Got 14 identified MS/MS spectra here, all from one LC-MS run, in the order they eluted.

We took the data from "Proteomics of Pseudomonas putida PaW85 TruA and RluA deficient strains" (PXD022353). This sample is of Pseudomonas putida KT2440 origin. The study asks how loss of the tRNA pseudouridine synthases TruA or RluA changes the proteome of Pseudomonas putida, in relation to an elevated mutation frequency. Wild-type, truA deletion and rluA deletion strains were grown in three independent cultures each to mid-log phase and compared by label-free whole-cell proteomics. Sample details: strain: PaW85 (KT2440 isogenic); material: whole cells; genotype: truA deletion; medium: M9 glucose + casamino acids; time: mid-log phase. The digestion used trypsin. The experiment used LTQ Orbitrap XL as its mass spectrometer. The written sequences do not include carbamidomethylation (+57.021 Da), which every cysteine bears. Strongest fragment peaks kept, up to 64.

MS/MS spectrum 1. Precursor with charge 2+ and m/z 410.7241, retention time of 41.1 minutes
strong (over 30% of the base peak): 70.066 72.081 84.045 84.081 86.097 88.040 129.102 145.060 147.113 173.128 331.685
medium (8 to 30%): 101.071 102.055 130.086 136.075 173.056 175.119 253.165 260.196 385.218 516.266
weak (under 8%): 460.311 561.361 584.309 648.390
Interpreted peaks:
- 72.08: imm V
- 84.08: imm K-NH3
- 86.10: imm L/I
- 88.04: a1
- 129.10: y1-H2O
- 130.09: y1-NH3
- 145.06: a2
- 147.11: y1
- 173.06: b2
- 260.20: y2
- 460.31: y4
- 561.36: y5
- 648.39: y6
Peptide: DGSTTVLK
Posterior probability: 0.99
Competing matches: none in contention
Bonds covered: 5 of 7; From protein: Isocitrate dehydrogenase [NADP] (idh, Q88FS1); Neutral mass: 819.434 Da

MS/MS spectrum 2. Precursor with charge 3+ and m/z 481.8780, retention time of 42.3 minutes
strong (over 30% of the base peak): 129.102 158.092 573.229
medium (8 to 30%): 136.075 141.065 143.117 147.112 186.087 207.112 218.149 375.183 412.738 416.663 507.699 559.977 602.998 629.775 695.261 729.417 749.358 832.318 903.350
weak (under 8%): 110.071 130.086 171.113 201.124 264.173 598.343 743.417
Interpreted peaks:
- 110.07: imm H
- 158.09: a2
- 186.09: b2
- 375.18: b7 2+
- 416.66: y6 2+
- 507.70: y8-NH3 2+
- 573.23: y9 2+
- 629.78: y10 2+
- 695.26: y5
- 749.36: b7
- 832.32: y6
- 903.35: y7
Peptide: NALNQAHCEACR
Posterior probability: 0.90
Competing matches: none in contention
Bonds covered: 5 of 11; From protein: Pterin-4-alpha-carbinolamine dehydratase (phhB, Q88EH2); Neutral mass: 1442.612 Da

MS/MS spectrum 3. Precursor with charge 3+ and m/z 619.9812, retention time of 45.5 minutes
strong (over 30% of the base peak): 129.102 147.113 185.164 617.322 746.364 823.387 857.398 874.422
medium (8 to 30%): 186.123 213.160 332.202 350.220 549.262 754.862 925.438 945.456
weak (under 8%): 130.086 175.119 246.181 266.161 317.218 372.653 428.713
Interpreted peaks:
- 129.10: y1-H2O
- 130.09: y1-NH3
- 147.11: y1
- 185.16: a2
- 213.16: b2
- 246.18: y2
- 266.16: internal-HK
- 317.22: y3
- 332.20: b3-H2O
- 350.22: b3
- 428.71: y8-H2O 2+
- 549.26: y14 3+
- 617.32: y6
- 746.36: y7
- 754.86: y13 2+
- 823.39: y14 2+
- 857.40: y8-NH3
- 874.42: y8
- 945.46: y9
Peptide: IVHKFCQAQEGNEAVK
Posterior probability: 0.99
Competing matches: none in contention
Bonds covered: 9 of 15; From protein: 3-methylmercaptopropionyl-CoA dehydrogenase (PP_0368, Q88QW6); Neutral mass: 1856.922 Da

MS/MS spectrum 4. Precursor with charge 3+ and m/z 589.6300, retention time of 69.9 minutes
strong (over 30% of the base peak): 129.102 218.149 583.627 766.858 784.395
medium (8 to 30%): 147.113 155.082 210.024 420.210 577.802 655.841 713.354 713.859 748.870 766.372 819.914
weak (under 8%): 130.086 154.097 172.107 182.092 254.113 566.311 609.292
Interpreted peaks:
- 129.10: y1-H2O
- 130.09: y1-NH3
- 147.11: y1
- 172.11: a2
- 182.09: b2-H2O
- 218.15: y2
- 254.11: b3-NH3
- 420.21: y4
- 583.63: precursor-H2O 3+
- 609.29: b12-NH3 2+
- 655.84: y12 2+
- 713.35: y13 2+
- 713.86: y13 2+ isotope
- 748.87: y14 2+
- 766.37: b15-H2O 2+
- 766.86: b15-NH3 2+
- 784.40: y15 2+
- 819.91: y16 2+
Peptide: QAAADANRELGHLSDAK
Posterior probability: 0.99
Competing matches: none in contention
Bonds covered: 8 of 16; From protein: Aspartate ammonia-lyase (aspA, Q88C45); Neutral mass: 1765.868 Da

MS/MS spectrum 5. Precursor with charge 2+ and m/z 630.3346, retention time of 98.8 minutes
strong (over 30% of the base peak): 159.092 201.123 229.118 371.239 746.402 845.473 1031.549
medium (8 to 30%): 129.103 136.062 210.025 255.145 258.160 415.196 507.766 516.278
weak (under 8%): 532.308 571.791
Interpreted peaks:
- 129.10: y1-H2O
- 159.09: imm W
- 201.12: a2
- 229.12: b2
- 415.20: b3
- 507.77: y9-NH3 2+
- 516.28: y9 2+
- 532.31: y5
- 571.79: y10-H2O 2+
- 746.40: y7
- 845.47: y8
- 1031.55: y9
Peptide: VEWVDVDAAKK
Posterior probability: 0.90
Competing matches: none in contention
Bonds covered: 4 of 10; From protein: Small ribosomal subunit protein uS4 (rpsD, Q88QL2); Neutral mass: 1258.655 Da

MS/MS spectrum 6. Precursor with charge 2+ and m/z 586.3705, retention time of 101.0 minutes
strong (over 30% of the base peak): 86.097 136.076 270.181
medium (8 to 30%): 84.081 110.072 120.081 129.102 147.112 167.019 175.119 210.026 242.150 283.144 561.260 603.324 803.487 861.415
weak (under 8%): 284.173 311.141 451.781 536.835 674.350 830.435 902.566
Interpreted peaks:
- 84.08: imm K-NH3
- 86.10: imm L/I
- 110.07: imm H
- 129.10: a2
- 147.11: y1
- 270.18: b3
- 284.17: y2
- 451.78: y8 2+
- 536.84: y10 2+
- 803.49: y7
- 902.57: y8
Peptide: VGLVGLHIVHK
Posterior probability: 0.99
Competing matches: none in contention
Bonds covered: 5 of 10; From protein: Cytochrome C (PP_1659, Q88MB5); Neutral mass: 1170.726 Da

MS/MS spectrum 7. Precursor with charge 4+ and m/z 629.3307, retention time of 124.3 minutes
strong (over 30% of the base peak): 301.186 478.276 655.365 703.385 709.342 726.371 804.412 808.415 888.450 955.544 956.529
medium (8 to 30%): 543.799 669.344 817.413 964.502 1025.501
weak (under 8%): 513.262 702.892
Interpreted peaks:
- 513.26: y9 2+
- 669.34: y13 2+
- 709.34: b7
- 726.37: y14 2+
- 804.41: y16 2+
- 808.42: b8
- 817.41: y7
- 888.45: y8
- 964.50: b10
- 1025.50: y9
Peptide: MVQHGGVVVGVNGLAAHAGNTLEQR
Posterior probability: 0.90
Competing matches: none in contention
Bonds covered: 9 of 24; From protein: Glycosyl transferase, group 2 family protein (PP_1792, Q88LY4); Neutral mass: 2513.294 Da

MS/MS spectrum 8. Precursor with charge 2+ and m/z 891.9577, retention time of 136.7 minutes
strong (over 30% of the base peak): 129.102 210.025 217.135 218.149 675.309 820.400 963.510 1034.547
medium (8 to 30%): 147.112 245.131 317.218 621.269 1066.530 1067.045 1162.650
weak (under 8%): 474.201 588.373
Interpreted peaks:
- 129.10: y1-H2O
- 147.11: y1
- 217.14: a2
- 218.15: y2
- 245.13: b2
- 317.22: y3
- 474.20: b4
- 588.37: y6
- 621.27: b5
- 675.31: b12-H2O 2+
- 820.40: b7
- 963.51: y9
- 1034.55: y10
- 1162.65: y11
Peptide: MLDNFKAPYDATVVAK
Posterior probability: 0.99
Competing matches: none in contention
Bonds covered: 9 of 15; From protein: Glutamyl-tRNA(Gln) amidotransferase subunit A (gatA, Q88PB9); Neutral mass: 1781.901 Da

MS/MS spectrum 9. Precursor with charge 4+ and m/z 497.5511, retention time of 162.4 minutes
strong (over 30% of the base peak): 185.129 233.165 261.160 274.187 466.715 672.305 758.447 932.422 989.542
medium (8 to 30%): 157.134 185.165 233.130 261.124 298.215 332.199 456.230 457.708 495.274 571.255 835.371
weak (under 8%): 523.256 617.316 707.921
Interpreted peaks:
- 274.19: y2
- 298.22: internal-AII
- 495.27: y8 2+
- 617.32: y5
- 707.92: y12 2+
- 758.45: y13 2+
- 989.54: y8
Peptide: MKLVTAIIKPFKLDDVR
Posterior probability: 0.90
Competing matches: none in contention
Bonds covered: 5 of 16; From protein: Activator of NRII(GlnL/NtrB) phosphatase (glnK, Q88CE7); Neutral mass: 1986.175 Da
Likely co-fragmented peptide: FLALLPYTDSHGR (3+, m/z 497.27): b2 261.16, b3 332.20, y4 456.23, y5 571.26, y6 672.31, y7 835.37, y8 932.42

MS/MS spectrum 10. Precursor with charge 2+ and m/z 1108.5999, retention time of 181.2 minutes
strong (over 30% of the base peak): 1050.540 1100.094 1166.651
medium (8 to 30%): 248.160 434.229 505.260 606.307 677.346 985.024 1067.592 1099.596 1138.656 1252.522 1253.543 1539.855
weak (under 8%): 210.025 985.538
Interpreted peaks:
- 248.16: y2
- 434.23: y4
- 505.26: y5
- 606.31: y6
- 677.35: y7
- 985.02: b18 2+
- 1050.54: y10
- 1067.59: b9
- 1099.60: precursor-H2O 2+
- 1100.09: precursor-NH3 2+
- 1138.66: a10
- 1166.65: b10
- 1539.86: b13
Peptide: RAMLMHLTLVPYIATAGETK
Posterior probability: 0.90
Competing matches: none in contention
Bonds covered: 7 of 19; From protein: CTP synthase (pyrG, Q88MG1); Neutral mass: 2215.185 Da

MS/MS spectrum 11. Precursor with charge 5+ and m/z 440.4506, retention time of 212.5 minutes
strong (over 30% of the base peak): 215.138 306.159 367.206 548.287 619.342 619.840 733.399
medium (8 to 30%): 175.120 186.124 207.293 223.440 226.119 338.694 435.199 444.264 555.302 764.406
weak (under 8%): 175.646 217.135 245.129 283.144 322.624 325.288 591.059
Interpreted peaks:
- 175.12: y1
- 186.12: internal-GK
- 217.14: internal-PF-CO
- 245.13: internal-PF
- 306.16: y2
- 338.69: y5 2+
- 367.21: y6 2+
- 435.20: y3
- 444.26: b4
- 548.29: y4
- 555.30: b5-H2O
- 619.34: y10 2+
- 733.40: y6
Peptide: KMALELFKPFIFGKLEMR
Posterior probability: 0.90
Competing matches: none in contention
Bonds covered: 8 of 17; From protein: DNA-directed RNA polymerase subunit beta' (rpoC, Q88QP1); Neutral mass: 2197.217 Da

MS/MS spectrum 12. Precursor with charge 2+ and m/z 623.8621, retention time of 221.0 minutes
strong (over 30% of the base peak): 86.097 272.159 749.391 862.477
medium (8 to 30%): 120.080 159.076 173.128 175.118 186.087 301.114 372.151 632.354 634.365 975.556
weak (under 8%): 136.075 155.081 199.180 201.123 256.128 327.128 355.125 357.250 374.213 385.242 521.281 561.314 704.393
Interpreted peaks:
- 86.10: imm L/I
- 120.08: imm F
- 159.08: b2
- 175.12: y1
- 272.16: b3
- 357.25: a4
- 374.21: y3
- 385.24: b4
- 521.28: y4
- 634.37: y5
- 749.39: y6
- 862.48: y7
- 975.56: y8
Peptide: TGLILDIFAQR
Posterior probability: 0.99
Competing matches: none in contention
Bonds covered: 8 of 10; From protein: GTPase HflX (hflX, Q88DD4); Neutral mass: 1245.710 Da

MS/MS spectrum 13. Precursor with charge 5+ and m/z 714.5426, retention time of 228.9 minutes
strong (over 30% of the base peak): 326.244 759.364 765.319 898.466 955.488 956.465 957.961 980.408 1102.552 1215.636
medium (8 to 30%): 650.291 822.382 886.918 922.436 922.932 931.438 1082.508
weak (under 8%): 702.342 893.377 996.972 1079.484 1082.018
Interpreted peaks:
- 650.29: y5
- 702.34: b13 2+
- 759.36: b14 2+
- 765.32: y6
- 886.92: b16-H2O 2+
- 893.38: y7
- 922.44: b17-H2O 2+
- 922.93: b17-NH3 2+
- 931.44: b17 2+
- 980.41: y8
- 1079.48: y9
- 1082.02: b20 2+
Peptide: AAFEHAQAHQQLANWSAMLGLAAAVSQDDTMQR as its M+1 isotope
Posterior probability: 0.90
Competing matches: none in contention
Bonds covered: 9 of 32; Neutral mass: 3567.677 Da (M+1 peak)

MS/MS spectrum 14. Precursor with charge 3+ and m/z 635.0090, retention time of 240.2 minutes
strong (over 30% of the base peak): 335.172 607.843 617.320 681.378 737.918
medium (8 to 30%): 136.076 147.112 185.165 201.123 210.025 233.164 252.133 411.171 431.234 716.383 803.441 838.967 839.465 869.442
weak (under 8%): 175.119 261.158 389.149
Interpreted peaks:
- 175.12: y1
- 233.16: internal-LF-CO
- 261.16: internal-LF
- 411.17: b4-H2O
- 607.84: y11 2+
- 681.38: y12 2+
- 737.92: y13 2+
- 803.44: y14 2+
- 838.97: y15 2+
- 839.47: y15 2+ isotope
Peptide: EPAMLFALLASGELERR
Posterior probability: 0.90
Competing matches: none in contention
Bonds covered: 6 of 16; From protein: Bifunctional glutamine synthetase adenylyltransferase/adenylyl-removing enzyme (glnE, Q88QZ4); Neutral mass: 1902.005 Da